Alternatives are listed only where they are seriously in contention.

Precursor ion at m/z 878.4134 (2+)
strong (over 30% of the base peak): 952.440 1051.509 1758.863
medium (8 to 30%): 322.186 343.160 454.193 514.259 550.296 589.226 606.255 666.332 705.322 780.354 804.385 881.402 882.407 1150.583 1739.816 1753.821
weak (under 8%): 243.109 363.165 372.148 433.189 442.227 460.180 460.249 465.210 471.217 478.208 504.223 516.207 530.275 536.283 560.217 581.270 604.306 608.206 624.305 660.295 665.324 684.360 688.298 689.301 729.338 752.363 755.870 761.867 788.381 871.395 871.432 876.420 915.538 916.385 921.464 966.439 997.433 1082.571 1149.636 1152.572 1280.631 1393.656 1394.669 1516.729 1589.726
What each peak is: 322.19 [y2] | 550.30 [y4] | 665.32 [y5] | 705.32 [y13^2] | 804.39 [b8] | 881.40 [y7] | 952.44 [y8] | 1280.63 [y12]
Ranking:
1) AM[Oxidation]KEAVSAASEDDIFR: 90%
Modified residues: oxidation on M2
Monoisotopic mass: 1754.8145 Da
Precursor mass error: -1.3 ppm
Backbone bonds with an ion: 7 of 15
From protein: Voltage-dependent L-type calcium channel subunit alpha-1C (CACNA1C, Q13936)
Position in protein: 1730-1745
Protein's organism: Homo sapiens
Measured neutral mass: 1754.812 Da

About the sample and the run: The sample under study is from Homo sapiens. Proteins were digested with trypsin. Analysis was carried out on timsTOF Pro. Peaks come from MaxQuant's processed lists, in which most multiply charged fragments are given as 1+.